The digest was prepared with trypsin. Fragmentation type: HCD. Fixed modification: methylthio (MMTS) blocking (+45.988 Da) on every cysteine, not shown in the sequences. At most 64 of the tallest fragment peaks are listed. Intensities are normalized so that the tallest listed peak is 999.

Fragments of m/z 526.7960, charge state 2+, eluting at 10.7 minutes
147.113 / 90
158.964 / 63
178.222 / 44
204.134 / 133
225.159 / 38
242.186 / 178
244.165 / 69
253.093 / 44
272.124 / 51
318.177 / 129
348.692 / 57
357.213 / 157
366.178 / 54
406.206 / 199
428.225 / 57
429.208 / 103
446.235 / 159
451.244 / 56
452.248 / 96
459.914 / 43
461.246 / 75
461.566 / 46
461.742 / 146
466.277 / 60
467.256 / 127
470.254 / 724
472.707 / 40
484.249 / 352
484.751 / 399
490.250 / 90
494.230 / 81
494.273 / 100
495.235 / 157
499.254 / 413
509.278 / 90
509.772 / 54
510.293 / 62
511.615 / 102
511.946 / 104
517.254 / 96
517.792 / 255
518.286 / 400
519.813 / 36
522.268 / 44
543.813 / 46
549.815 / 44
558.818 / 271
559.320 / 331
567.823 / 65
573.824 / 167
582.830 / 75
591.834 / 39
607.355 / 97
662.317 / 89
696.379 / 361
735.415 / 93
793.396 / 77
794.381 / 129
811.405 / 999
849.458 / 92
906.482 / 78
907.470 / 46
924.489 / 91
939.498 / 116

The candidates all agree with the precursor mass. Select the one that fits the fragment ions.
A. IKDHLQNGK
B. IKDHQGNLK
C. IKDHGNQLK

Answer: A
Matches among the b and y ions: 18 for A, 13 for B and 13 for C.

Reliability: 99%
Annotated peaks:
- 811.405: y7
- 470.254: y8²⁺
- 518.286: prec-NH3²⁺
- 696.379: y6
- 559.320: y5
- 517.792: prec-H2O²⁺
- 406.206: y7²⁺
- 242.186: b2
- 446.235: y4
- 357.213: b3
- 461.742: y8-NH3²⁺
- 204.134: y2
- 318.177: y3
- 794.381: y7-NH3
- 939.498: y8
- 429.208: y4-NH3
- 494.273: b4
- 607.355: b5
- 735.415: b6
- 849.458: b7
- 147.113: y1
- 906.482: b8
- 793.396: y7-H2O
- 461.246: y8-H2O²⁺
- 466.277: a4
- 348.692: y6²⁺
- 428.225: y4-H2O
- 366.178: internal DHL
- 253.093: internal DH
- 225.159: b2-NH3